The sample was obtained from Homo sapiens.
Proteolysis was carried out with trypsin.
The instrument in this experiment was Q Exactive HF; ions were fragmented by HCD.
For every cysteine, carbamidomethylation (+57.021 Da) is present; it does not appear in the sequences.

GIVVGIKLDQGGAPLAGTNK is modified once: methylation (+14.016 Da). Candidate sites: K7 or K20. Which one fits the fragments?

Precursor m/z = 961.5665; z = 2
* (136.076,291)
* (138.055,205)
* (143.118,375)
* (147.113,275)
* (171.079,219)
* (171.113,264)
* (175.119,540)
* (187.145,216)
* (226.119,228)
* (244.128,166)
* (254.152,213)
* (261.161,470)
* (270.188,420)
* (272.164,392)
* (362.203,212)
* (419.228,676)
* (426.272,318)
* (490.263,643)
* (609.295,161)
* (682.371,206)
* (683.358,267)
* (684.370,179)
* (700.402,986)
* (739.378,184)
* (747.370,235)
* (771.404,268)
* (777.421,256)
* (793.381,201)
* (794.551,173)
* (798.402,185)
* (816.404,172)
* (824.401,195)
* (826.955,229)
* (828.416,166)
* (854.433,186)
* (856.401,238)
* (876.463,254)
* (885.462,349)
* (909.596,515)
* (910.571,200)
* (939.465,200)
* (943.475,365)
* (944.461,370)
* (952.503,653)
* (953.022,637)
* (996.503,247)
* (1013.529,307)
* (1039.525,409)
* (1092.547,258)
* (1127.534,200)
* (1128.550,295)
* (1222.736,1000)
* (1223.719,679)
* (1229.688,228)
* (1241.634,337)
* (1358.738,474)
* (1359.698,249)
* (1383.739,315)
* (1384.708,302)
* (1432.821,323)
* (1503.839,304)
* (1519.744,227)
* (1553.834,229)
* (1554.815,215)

The peptide is GIVVGIK[Methyl]LDQGGAPLAGTNK; the site is K7. K7 fits y4 at 419.228, y7 at 700.402 and b13 at 1222.736; the alternative, K20, fails to.

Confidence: very likely, 90%
Matched peaks: 147.113 = y1, 362.203 = y3, 419.228 = y4, 490.263 = y5, 700.402 = y7, 885.462 = y10, 1013.529 = y11, 1128.550 = y12, 1241.634 = y13, 1383.739 = y14, 1553.834 = y16, 777.421 = y16²⁺, 826.955 = y17²⁺, 171.113 = b2, 426.272 = b5, 794.551 = b8, 1222.736 = b13, 244.128 = y2-NH3, 996.503 = y11-NH3, 143.118 = a2, 226.119 = int GAP